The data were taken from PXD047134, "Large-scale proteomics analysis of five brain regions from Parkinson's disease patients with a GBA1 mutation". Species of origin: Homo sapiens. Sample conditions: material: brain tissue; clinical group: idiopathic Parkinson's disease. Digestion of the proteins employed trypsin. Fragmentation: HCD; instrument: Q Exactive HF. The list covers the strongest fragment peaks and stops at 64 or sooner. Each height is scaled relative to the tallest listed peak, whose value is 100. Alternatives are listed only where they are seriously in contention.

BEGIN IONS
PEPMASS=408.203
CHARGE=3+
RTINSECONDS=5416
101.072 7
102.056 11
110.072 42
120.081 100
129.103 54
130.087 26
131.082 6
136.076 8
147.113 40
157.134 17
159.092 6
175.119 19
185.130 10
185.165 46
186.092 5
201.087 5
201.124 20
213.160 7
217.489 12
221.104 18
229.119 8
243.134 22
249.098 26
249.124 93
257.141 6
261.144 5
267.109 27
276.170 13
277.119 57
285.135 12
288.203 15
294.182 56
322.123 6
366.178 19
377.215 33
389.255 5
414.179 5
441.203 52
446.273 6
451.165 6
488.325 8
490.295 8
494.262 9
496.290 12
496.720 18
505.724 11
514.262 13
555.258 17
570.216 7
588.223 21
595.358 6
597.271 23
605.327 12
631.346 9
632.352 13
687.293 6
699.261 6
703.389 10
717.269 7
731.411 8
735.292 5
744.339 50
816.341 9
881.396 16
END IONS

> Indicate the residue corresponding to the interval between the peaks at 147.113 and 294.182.
The interval measures 147.069 and matches phenylalanine (F), residue mass 147.068.

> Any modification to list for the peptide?
No reportable modification.

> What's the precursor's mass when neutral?
1221.587 Da. Working: subtract the proton mass 1.00728 from the m/z, then multiply by 3.

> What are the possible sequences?
LVEHFCAEFK 0.99

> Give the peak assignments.
* 102.056 = immonium E
* 110.072 = immonium H
* 120.081 = immonium F
* 129.103 = y1-H2O
* 130.087 = y1-NH3
* 147.113 = y1
* 185.165 = a2
* 201.087 = internal AE
* 201.124 = internal VE-CO
* 213.160 = b2
* 229.119 = internal VE
* 249.098 = internal EH-H2O
* 249.124 = internal EF-CO
* 257.141 = internal HF-CO
* 267.109 = internal EH
* 276.170 = y2-H2O
* 277.119 = internal EF
* 285.135 = internal HF
* 294.182 = y2
* 322.123 = internal FCA
* 366.178 = internal VEH
* 414.179 = internal EHF
* 441.203 = y7^2
* 451.165 = internal FCAE
* 494.262 = y4
* 496.720 = y8-H2O^2
* 505.724 = y8^2
* 555.258 = y9^2
* 597.271 = y5
* 744.339 = y6
* 881.396 = y7